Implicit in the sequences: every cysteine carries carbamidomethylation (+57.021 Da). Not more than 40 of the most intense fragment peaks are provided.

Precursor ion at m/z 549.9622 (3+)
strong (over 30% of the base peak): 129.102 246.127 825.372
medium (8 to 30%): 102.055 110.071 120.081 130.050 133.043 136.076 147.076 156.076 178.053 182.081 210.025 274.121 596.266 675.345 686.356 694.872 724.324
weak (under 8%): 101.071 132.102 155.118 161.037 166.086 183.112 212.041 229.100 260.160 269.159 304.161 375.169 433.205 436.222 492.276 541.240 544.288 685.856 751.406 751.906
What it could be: {"FERLEKEEAKQIQ": 0.80}
Matched peaks: imm. Q 101.071; imm. E 102.055; imm. F 120.081; y1-NH3 130.050; y1 147.076; y2 260.160; precursor-NH3+++ 544.288; b5 675.345; b11-H2O++ 685.856; b11-H2O++ 13C 686.356; b12++ 751.406; b12++ 13C 751.906

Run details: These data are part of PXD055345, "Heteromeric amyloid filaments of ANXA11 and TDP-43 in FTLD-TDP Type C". The analysed material came from Homo sapiens. Experimental condition: material: prefrontal cortex, sarkosyl-insoluble filament extract; clinical group: FTLD-TDP type C; extract: sarkosyl-insoluble, chymotrypsin digest; fraction: 1. The digestion used chymotrypsin. The peptide ions were fragmented by HCD; the mass spectrometer was Q Exactive Plus.